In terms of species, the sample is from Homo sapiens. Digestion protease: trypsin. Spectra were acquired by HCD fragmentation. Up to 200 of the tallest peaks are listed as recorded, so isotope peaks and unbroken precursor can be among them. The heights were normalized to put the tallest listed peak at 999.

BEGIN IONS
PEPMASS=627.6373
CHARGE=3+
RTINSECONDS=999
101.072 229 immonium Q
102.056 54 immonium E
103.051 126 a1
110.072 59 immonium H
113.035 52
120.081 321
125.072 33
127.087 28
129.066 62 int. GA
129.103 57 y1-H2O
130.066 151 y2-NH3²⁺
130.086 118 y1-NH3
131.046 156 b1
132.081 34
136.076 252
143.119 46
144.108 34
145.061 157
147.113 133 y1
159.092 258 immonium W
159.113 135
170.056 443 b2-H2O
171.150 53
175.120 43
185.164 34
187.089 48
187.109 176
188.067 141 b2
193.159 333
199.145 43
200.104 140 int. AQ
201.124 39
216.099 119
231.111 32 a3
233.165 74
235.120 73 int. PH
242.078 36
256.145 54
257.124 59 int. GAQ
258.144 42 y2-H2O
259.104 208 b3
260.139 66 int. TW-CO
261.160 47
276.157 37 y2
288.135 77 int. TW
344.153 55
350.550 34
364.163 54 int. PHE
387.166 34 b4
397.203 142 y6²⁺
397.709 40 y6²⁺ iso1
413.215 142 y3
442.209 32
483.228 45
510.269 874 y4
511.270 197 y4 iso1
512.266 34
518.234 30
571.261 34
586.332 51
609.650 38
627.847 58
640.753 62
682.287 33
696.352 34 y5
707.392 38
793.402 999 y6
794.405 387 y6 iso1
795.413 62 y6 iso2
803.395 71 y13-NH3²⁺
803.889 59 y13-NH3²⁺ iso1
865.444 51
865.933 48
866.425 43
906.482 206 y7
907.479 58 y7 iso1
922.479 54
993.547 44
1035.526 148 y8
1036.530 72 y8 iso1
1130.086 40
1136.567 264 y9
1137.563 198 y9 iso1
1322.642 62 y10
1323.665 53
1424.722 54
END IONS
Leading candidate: [+43.0058]-SGAQATWTELPWPHEK
Reliability: 0.99
PTMs: carbamylation on the N-terminus; Formula: C85H121N23O26; Theoretical neutral mass: 1879.8853 Da; Error: +2.5 ppm; Intensity explained: 69%; Stretches of unproven order: A5-T6